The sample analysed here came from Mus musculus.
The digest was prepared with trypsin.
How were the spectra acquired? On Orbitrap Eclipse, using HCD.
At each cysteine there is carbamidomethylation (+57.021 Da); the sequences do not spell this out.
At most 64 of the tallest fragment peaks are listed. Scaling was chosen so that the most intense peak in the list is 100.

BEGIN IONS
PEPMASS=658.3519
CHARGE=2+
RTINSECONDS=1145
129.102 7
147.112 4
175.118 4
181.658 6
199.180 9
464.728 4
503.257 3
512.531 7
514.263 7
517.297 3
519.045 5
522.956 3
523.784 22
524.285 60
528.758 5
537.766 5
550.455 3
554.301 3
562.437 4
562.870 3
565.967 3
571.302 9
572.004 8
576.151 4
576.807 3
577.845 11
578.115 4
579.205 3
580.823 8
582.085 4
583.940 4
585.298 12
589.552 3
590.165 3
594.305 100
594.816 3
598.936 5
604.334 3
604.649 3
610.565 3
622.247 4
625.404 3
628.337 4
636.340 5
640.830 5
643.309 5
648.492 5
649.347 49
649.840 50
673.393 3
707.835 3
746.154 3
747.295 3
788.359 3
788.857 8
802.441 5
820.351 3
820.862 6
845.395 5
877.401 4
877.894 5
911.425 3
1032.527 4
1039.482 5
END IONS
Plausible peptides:
1) [Formyl]-VRTEEREQIK: 70%
Measured neutral mass: 1314.689 Da
Peak annotations: {"y1-18": 129.102, "y1": 147.112, "b7^2": 464.728, "b4": 514.263, "y4": 517.297, "b8^2": 528.758, "b9^2": 585.298, "y9^2": 594.816, "b5": 643.309, "parent-18^2": 649.347, "parent-17^2": 649.840, "y5": 673.393, "y6": 802.441, "b7-17": 911.425, "y8": 1032.527, "b8-17": 1039.482}